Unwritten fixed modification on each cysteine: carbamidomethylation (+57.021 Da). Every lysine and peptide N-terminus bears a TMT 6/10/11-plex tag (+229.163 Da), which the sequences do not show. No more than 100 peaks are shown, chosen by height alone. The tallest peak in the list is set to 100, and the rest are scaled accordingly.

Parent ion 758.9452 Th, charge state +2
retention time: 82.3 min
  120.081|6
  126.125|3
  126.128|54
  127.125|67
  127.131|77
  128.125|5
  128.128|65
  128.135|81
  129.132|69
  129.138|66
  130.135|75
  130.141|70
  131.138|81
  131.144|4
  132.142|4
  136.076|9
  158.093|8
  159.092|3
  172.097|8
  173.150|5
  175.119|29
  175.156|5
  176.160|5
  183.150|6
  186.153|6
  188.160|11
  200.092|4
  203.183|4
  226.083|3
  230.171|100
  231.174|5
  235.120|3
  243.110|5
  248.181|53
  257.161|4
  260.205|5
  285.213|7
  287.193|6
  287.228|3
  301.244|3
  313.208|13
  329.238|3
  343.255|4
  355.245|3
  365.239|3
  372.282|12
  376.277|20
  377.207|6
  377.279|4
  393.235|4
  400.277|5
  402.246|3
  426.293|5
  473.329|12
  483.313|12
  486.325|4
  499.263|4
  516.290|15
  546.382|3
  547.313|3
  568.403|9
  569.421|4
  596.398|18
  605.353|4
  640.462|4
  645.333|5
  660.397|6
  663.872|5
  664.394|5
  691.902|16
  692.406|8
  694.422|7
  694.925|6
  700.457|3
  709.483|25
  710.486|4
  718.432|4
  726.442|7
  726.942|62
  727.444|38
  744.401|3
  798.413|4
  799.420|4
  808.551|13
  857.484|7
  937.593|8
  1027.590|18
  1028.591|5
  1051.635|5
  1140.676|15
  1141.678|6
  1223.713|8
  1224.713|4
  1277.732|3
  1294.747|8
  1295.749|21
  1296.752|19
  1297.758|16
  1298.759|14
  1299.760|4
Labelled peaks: 126.125 [reporter ion], 126.128 [reporter ion], 127.125 [reporter ion], 127.131 [reporter ion], 128.125 [reporter ion], 128.128 [reporter ion], 128.135 [reporter ion], 129.132 [reporter ion], 129.138 [reporter ion], 130.135 [reporter ion], 130.141 [reporter ion], 131.138 [reporter ion], 131.144 [reporter ion], 132.142 [reporter ion isotope], 158.093 [y1-NH3], 175.119 [y1], 230.171 [tag ion], 231.174 [tag ion isotope], 257.161 [y2-NH3], 377.207 [b1], 402.246 [y3], 426.293 [b2-CH4SO], 483.313 [b3-CH4SO], 499.263 [y4-NH3], 516.290 [y4], 547.313 [b3], 596.398 [b4-CH4SO], 645.333 [y5], 660.397 [b4], 709.483 [b5-CH4SO], 710.486 [b5-CH4SO isotope], 726.942 [precursor-CH4SO++], 727.444 [precursor-CH4SO++ isotope], 744.401 [y6], 808.551 [b6-CH4SO], 857.484 [y7], 937.593 [b7-CH4SO], 1027.590 [y9], 1028.591 [y9 isotope], 1051.635 [b8-CH4SO], 1140.676 [y10], 1141.678 [y10 isotope]
Top candidate: M(ox)LGILVENQVR 0.99
Formula: C63[13C]4H118N17[15N]O19S; Calculated monoisotopic mass: 1515.8646 Da; Precursor error: +7.4 ppm; Intensity explained: 73%; Cleavages seen: 9 of 10; Source protein: D-glutamate cyclase, mitochondrial (Dglucy, Q8BH86); Residues: 572-582; Observed mass: 1515.876 Da; Stretches of unproven order: Q9-V10

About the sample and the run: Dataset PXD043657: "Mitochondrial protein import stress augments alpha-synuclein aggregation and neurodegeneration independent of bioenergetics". Taxonomy: Mus musculus. The sample: material: spinal cord, Triton X-100 insoluble fraction; extract: 0.5% Triton X-100 insoluble fraction. Enzyme used for proteolysis: trypsin. The data come from Orbitrap Fusion Lumos.